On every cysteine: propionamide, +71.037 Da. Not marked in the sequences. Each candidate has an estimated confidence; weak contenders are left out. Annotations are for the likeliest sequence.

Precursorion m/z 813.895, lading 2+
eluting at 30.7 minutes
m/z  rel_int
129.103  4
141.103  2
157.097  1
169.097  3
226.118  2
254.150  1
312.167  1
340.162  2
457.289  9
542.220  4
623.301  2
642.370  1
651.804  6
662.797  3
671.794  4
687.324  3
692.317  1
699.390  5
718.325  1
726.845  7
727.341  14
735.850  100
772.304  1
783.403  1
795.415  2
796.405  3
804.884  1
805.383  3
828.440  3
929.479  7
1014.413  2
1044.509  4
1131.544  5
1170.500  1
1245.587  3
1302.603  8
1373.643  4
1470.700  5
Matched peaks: y15(2+) (735.85), y15-NH3(2+) (727.34), y4 (457.29), y13 (1302.60), y9 (929.48), y15-H2O(2+) (726.85), y13(2+) (651.80), y7 (699.39), y15 (1470.70), y11 (1131.54), a2 (129.10), internal-PAGNSD (542.22), y14 (1373.64), y10 (1044.51), y14(2+) (687.32), internal-PA (169.10), y12 (1245.59), y8 (828.44), prec-NH3(2+) (805.38), internal-PAGN (340.16), internal-PA-CO (141.10), y12(2+) (623.30), internal-QP (226.12), b3 (254.15), prec-H2O(2+) (804.88), b13 (1170.50), y6 (642.37), b2 (157.10)
Top hit: GVPAGNSDTEGGQPGRK [very high, 99%]
Modifications: none; Molecular formula: C65H107N23O26; Calculated monoisotopic mass: 1625.7758 Da; Cleavages seen: 11 of 16; Protein's organism: Homo sapiens; Neutral mass: 1625.775 Da; Stretches of unproven order: G1-V2, G12-Q13, P14-K17

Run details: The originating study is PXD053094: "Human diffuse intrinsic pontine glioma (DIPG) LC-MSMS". Sample from Homo sapiens. Recorded for this sample: material: anti-Flag immunoprecipitate from whole-cell lysate; extract: Flag affinity pull-down, SDS-PAGE gel bands. The proteins underwent trypsin digestion. Spectra were acquired by HCD fragmentation; the instrument was Q Exactive HF.